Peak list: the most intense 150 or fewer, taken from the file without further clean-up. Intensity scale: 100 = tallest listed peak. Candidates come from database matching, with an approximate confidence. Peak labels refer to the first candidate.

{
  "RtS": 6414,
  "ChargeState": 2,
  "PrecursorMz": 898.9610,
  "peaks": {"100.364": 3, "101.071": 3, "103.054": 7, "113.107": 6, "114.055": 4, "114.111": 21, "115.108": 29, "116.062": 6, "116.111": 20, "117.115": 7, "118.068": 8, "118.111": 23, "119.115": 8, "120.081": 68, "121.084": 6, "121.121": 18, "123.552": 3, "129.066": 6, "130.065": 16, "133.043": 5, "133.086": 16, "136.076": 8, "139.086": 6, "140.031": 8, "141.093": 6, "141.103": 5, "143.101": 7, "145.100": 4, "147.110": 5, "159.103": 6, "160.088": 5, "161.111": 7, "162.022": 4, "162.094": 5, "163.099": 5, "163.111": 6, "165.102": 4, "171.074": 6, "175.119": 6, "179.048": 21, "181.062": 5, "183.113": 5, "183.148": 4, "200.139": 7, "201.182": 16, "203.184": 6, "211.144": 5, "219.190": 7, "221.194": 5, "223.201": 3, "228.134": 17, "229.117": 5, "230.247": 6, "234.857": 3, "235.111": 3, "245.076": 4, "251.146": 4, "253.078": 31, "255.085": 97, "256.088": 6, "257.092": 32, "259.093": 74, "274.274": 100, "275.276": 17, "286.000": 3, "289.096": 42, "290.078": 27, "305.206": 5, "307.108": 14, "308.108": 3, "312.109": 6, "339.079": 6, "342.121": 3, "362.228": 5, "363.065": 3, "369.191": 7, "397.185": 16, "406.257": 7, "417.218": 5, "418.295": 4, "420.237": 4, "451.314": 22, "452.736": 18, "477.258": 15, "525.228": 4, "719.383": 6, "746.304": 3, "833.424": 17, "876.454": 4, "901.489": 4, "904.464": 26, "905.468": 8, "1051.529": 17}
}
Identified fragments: 289.096 y2-H2O | 115.108 tag reporter | 290.078 y2-NH3 | 904.464 b6 | 118.111 tag reporter | 179.048 y1 | 114.111 tag reporter | 116.111 tag reporter | 121.121 tag reporter | 833.424 b5 | 1051.529 b7 | 477.258 b2 | 307.108 y2 | 119.115 tag reporter | 905.468 b6 isotope | 117.115 tag reporter | 113.107 tag reporter | 719.383 b4 | 133.043 immonium C(cam) | 362.228 b1 | 101.071 immonium Q
Peptide candidates:
  [iTRAQ8plex]-GDLENAFLNLVQC[Carbamidomethyl] - very high, 99%
Elemental formula: C71[13C]7H125N20[15N]O25S; Calculated monoisotopic mass: 1795.9081 Da; Bonds covered: 8 of 12; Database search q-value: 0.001; From protein: Annexin A2 (ANXA2, P07355); Location: 250-262; Protein's organism: Homo sapiens; Observed mass: 1795.907 Da; Cleavage: one end was not made by the enzyme

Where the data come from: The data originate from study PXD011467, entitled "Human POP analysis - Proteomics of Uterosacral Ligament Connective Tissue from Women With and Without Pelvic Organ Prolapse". The sample was prepared from Homo sapiens. Experimental condition: material: uterosacral ligament connective tissue. The protease here was trypsin. MS used: Q Exactive.